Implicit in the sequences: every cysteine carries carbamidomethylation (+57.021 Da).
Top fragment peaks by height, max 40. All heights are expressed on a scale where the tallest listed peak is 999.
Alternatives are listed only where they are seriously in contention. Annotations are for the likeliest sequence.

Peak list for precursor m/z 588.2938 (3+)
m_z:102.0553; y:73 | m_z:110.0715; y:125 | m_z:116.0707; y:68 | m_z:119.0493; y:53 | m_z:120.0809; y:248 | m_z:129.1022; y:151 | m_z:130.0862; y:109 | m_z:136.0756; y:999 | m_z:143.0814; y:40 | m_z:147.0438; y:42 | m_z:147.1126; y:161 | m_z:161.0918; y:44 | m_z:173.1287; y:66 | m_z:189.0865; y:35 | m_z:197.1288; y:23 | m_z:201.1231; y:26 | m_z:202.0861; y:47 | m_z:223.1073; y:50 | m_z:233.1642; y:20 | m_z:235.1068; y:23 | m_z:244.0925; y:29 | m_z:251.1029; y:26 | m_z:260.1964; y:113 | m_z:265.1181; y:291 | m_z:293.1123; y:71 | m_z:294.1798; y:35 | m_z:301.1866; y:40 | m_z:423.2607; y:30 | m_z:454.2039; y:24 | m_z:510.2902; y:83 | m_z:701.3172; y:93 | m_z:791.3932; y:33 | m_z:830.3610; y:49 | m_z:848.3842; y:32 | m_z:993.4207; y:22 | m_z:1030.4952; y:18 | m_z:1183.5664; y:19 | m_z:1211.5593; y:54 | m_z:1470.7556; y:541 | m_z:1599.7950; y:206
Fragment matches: 147.1126 y1 | 260.1964 y2 | 423.2607 y3 | 510.2902 y4 | 1470.7556 y13 | 1599.7950 y14 | 293.1123 b2 | 993.4207 b9 | 129.1022 y1-H2O | 130.0862 y1-NH3 | 791.3932 y14-H2O++ | 265.1181 a2 | 173.1287 int(IS-CO) | 201.1231 int(IS) | 223.1073 int(SY-CO) | 244.0925 int(EGG) | 251.1029 int(SY) | 102.0553 imm E | 120.0809 imm F | 136.0756 imm Y
Interpretation: YEGGREVSDFISYLK
Est. probability: 99%
Theoretical neutral mass: 1761.8574 Da; Error: +1.2 ppm; Cleavages seen: 7 of 14; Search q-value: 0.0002; Source protein: Protein disulfide-isomerase (pdia3, A0A8M1NXI0); Protein positions: 457-471; Observed mass: 1761.860 Da

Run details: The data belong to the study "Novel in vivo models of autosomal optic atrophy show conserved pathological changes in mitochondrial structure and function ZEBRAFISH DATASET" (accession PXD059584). The analysed material came from Danio rerio. The study tests how loss of Opa1, the gene behind autosomal optic atrophy, affects mitochondrial proteins in vivo, using zebrafish opa1 crispant larvae. Heads of opa1 crispant and buffer-injected control larvae at about 123 hours post fertilisation were compared by label-free proteomics. Sample details: material: larval heads. The protease here was trypsin. Instrument of acquisition: Q Exactive. The peak lists were processed by MaxQuant, which moves fragments of known charge to their 1+ m/z.